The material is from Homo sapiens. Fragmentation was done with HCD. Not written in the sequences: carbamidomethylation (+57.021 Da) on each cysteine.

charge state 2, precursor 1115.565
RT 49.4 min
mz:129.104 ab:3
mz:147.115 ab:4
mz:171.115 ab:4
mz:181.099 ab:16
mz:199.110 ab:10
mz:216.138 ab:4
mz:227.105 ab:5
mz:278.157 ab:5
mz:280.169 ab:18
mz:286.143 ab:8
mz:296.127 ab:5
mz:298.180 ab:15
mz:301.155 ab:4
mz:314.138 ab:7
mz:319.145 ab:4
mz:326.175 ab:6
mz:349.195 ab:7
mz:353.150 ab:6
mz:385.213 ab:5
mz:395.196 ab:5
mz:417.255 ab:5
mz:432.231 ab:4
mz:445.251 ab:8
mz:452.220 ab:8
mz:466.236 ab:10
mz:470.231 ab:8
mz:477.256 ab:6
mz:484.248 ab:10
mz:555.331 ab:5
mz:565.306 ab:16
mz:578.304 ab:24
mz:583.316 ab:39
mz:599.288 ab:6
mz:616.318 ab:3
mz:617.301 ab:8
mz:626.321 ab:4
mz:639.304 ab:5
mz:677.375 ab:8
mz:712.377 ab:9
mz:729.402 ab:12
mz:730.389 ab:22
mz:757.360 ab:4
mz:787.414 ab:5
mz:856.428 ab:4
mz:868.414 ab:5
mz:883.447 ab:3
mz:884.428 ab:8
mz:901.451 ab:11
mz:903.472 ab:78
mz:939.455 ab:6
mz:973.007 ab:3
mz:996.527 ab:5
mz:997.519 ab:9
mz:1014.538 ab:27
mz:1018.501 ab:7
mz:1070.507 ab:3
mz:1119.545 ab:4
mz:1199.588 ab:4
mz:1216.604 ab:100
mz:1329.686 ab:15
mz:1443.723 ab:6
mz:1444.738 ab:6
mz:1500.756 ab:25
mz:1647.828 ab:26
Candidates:
- IGDPTVFGNLPTDPEVTQAMK: high, 99%
Calculated monoisotopic mass: 2229.0987 Da
Explained intensity: 87%
Protein match: Tyrosine aminotransferase (TAT, P17735)
Position in protein: 78-98
Species: Homo sapiens
Measured neutral mass: 2229.115 Da
Order taken from the database: I1-G2, P4-T5, P14-E15
Fragment annotation: y1-H2O 129.104 | y1 147.115 | b2 171.115 | int. PT-H2O 181.099 | int. PT 199.110 | int. PE 227.105 | y2 278.157 | int. PTV-H2O 280.169 | b3 286.143 | int. DPT-H2O 296.127 | int. PTV 298.180 | int. TQA 301.155 | int. DPT 314.138 | int. FGN 319.145 | int. PEV 326.175 | y3 349.195 | int. FGNL 432.231 | int. PTVF 445.251 | b5-H2O 466.236 | y4 477.256 | b5 484.248 | b6-H2O 565.306 | y5 578.304 | b6 583.316 | int. PTVFGN 616.318 | int. PEVTQA 626.321 | int. PTDPEV 639.304 | y6 677.375 | b7-H2O 712.377 | b7 730.389 | b8 787.414 | b9-H2O 883.447 | b9-NH3 884.428 | b9 901.451 | y8 903.472 | y18^2 973.007 | b10-H2O 996.527 | b10-NH3 997.519 | b10 1014.538 | y9 1018.501 | y10 1119.545 | y11-NH3 1199.588 | y11 1216.604 | y12 1329.686 | y13 1443.723 | y13 iso1 1444.738 | y14 1500.756 | y15 1647.828